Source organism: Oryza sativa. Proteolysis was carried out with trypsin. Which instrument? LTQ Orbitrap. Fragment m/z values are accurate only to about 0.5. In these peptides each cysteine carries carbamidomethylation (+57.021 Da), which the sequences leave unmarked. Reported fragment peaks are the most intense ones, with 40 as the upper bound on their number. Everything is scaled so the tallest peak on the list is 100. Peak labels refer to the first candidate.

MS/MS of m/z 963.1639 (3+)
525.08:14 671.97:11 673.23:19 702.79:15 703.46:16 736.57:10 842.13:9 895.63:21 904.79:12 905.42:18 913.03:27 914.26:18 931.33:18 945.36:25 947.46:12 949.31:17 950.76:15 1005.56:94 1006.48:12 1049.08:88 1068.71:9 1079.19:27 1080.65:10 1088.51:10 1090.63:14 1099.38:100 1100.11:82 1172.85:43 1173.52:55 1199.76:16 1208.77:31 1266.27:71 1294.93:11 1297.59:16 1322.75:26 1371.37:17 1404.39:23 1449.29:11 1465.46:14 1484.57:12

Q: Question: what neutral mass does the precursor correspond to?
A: It is 2886.470 Da, since (m/z − 1.00728) × 3 gives that value.

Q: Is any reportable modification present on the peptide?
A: No, none.

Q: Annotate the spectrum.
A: 525.08 is b5-H2O, 671.97 is b6-H2O, 702.79 is y12²⁺, 904.79 is b17²⁺, 949.31 is b9, 1005.56 is y18²⁺, 1049.08 is y19²⁺, 1079.19 is y9, 1099.38 is y20²⁺, 1173.52 is y21²⁺, 1208.77 is y22²⁺, 1266.27 is y23²⁺, 1297.59 is b24²⁺, 1322.75 is y24²⁺, 1404.39 is y12, 1465.46 is b14-H2O

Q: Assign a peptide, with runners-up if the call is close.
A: ENIDAFTSAPRPLAPEVLDDIESLFK (prob. 0.99)

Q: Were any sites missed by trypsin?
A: No missed cleavages.

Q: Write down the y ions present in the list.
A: y9, y12, y18, y19, y20, y21, y22, y23 and y24.

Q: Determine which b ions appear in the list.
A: b9, b17 and b24.

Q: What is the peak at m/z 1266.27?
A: Identity of m/z 1266.27: y23²⁺ - the last 23 residues (DAFTSAPRPLAPEVLDDIESLFK), charge 2+.